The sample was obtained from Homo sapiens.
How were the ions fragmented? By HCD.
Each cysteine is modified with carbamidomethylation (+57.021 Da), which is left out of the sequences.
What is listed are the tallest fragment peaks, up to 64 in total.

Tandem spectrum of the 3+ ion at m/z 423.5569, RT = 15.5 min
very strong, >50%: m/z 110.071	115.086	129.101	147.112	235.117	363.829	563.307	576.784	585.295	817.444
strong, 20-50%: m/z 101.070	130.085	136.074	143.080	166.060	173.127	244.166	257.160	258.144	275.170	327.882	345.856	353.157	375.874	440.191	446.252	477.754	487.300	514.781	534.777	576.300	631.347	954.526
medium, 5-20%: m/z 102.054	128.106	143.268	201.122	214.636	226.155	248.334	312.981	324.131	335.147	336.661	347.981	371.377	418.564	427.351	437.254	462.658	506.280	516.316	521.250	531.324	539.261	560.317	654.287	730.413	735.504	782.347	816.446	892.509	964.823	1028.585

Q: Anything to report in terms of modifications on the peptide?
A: No reportable modification.

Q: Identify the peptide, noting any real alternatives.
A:
  VTNHSVDQLQK (prob. 99%)

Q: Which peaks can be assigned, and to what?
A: y10²⁺ = 585.295, y1-H2O = 129.101, y1 = 147.112, imm. H = 110.071, y7 = 817.444, y10-NH3²⁺ = 576.784, y8²⁺ = 477.754, TNH internal = 353.157, y1-NH3 = 130.085, y10-H2O²⁺ = 576.300, imm. Q = 101.070, y2-NH3 = 258.144, y5 = 631.347, a2 = 173.127, y9²⁺ = 534.777, y2-H2O = 257.160, y2 = 275.170, TNHS internal = 440.191, b5 = 539.261, TNH-H2O internal = 335.147, y6 = 730.413, b5-H2O = 521.250, y4 = 516.316, b2 = 201.122